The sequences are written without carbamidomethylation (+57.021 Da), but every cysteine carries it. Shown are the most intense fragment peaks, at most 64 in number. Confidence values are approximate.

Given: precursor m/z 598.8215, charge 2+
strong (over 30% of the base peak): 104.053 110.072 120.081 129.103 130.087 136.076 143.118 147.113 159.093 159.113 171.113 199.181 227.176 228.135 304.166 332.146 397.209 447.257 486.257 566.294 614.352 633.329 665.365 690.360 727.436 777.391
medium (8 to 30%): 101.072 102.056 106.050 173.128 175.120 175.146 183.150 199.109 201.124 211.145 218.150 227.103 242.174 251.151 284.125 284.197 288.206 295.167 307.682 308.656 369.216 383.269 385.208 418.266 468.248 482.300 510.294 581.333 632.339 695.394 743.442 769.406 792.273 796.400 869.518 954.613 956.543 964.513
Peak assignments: 106.050 (y1 +S), 332.146 (y3 +PE), 171.113 (b2 +VA), 284.197 (b3 +L), 383.269 (b4 +V), 143.118 (a2), 102.056 (imm(E)), 104.053 (imm(M)), 110.072 (imm(H))
Best match: VALVIHMTPES
ID confidence: 0.35
Could also be: TM[+15.9949]LAVVDYLR (prob. 0.05); something else (prob. 0.60)
Neutral mass: 1195.628 Da

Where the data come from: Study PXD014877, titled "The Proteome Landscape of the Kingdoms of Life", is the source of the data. Recorded for this sample: organism: Gallus gallus; fraction: high-pH fraction 7. The digestion used trypsin. Recorded with HCD fragmentation (instrument: Q Exactive).